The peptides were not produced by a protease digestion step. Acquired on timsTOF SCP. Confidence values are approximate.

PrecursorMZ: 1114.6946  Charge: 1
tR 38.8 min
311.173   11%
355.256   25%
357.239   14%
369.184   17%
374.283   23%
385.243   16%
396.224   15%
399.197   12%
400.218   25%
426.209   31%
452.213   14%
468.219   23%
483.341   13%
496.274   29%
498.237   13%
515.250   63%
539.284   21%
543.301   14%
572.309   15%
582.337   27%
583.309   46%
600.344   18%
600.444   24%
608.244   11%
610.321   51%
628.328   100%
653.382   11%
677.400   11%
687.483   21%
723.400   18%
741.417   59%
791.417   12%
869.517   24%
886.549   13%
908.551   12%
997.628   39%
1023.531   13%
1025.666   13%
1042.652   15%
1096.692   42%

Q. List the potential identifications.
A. GLADASLLKKV
Est. probability: 0.99
Not ruled out: none

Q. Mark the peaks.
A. 374.28: y3, 385.24: int ASLL, 515.25: b6, 600.34: a7, 600.44: y5, 610.32: b7-H2O, 628.33: b7, 687.48: y6, 723.40: b8-H2O, 741.42: b8, 869.52: b9, 997.63: b10, 1096.69: precursor-H2O

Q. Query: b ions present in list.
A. b6, b7, b8, b9 and b10.

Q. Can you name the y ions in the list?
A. y3, y5 and y6.